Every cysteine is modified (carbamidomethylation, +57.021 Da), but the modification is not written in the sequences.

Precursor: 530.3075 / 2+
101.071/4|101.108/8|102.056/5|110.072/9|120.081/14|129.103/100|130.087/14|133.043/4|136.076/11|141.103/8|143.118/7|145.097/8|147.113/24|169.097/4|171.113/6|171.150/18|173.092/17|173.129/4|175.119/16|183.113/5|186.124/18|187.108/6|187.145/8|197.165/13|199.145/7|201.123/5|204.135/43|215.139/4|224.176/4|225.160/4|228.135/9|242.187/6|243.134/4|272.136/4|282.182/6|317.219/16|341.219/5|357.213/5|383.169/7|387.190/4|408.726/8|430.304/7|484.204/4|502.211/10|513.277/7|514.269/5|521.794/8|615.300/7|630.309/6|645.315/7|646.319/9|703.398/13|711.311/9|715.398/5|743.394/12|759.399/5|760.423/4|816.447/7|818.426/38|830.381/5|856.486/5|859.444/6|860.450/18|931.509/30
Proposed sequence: KLDGSELLGK
Match confidence: 0.99
Calculated mass: 1058.5972 Da; Intensity explained: 55%; From protein: Serine-arginine protein 55-like (LOC116306158, A0A6P8IXE9); Residues: 167-176; Precursor neutral mass: 1058.600 Da; Order taken from the database: G4-E6
Interpreted peaks: 101.108 -> a1+; 102.056 -> imm(E); 129.103 -> y1-H2O+; 130.087 -> y1-NH3+; 147.113 -> y1+; 186.124 -> y2-H2O+; 187.108 -> y2-NH3+; 204.135 -> y2+; 224.176 -> b2-H2O+; 225.160 -> b2-NH3+; 242.187 -> b2+; 317.219 -> y3+; 357.213 -> b3+; 387.190 -> int GSEL; 430.304 -> y4+; 521.794 -> precursor-NH3++; 630.309 -> b6+; 703.398 -> y7+; 715.398 -> a7+; 743.394 -> b7+; 818.426 -> y8+; 856.486 -> b8+; 931.509 -> y9+

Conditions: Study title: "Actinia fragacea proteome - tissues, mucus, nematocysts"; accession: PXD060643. Taxonomy: Actinia fragacea. The sample: extract: SDT buffer protein extract, trypsin digest. Proteins were cut into peptides with trypsin. Fragmentation was carried out by HCD, with Q Exactive HF as the instrument.